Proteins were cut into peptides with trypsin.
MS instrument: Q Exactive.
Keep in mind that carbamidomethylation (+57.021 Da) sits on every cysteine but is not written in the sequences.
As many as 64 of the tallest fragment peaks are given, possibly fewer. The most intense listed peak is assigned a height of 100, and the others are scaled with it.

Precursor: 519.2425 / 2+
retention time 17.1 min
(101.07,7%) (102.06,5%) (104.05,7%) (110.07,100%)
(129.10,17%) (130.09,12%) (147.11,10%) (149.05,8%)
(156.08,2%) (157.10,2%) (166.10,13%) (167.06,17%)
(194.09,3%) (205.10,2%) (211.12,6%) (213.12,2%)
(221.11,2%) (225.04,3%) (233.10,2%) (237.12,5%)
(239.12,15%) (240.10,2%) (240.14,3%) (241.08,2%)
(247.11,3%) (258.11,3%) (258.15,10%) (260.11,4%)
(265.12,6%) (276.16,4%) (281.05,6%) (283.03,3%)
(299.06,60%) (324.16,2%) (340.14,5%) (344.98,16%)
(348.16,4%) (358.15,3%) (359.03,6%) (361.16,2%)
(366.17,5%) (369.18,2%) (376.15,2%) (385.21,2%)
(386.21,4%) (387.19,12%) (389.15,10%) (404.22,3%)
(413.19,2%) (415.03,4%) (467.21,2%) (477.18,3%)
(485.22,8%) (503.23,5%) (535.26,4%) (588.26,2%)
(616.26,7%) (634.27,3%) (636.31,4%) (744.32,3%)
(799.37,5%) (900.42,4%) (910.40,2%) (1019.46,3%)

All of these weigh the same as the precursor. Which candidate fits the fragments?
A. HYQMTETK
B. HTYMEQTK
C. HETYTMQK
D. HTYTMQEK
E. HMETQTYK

Answer: D

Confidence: 99%
Ion assignments:
imm(E): 102.06
imm(M): 104.05
imm(H): 110.07
y1-H2O: 129.10
y1-NH3: 130.09
y1: 147.11
internal TM-CO: 205.10
a2: 211.12
b2-H2O: 221.11
internal TM: 233.10
internal TY-CO: 237.12
b2: 239.12
internal QE-H2O: 240.10
internal TY-H2O: 247.11
internal QE: 258.11
y2-H2O: 258.15
internal MQ: 260.11
internal TY: 265.12
y2: 276.16
internal TYT-H2O: 348.16
internal TMQ: 361.16
internal TYT: 366.17
y3-H2O: 386.21
y3-NH3: 387.19
internal MQE: 389.15
y3: 404.22
b4-H2O: 485.22
b4: 503.23
y4: 535.26
b5-H2O: 616.26
b5: 634.27
y5: 636.31
b6-H2O: 744.32
y6: 799.37
y7: 900.42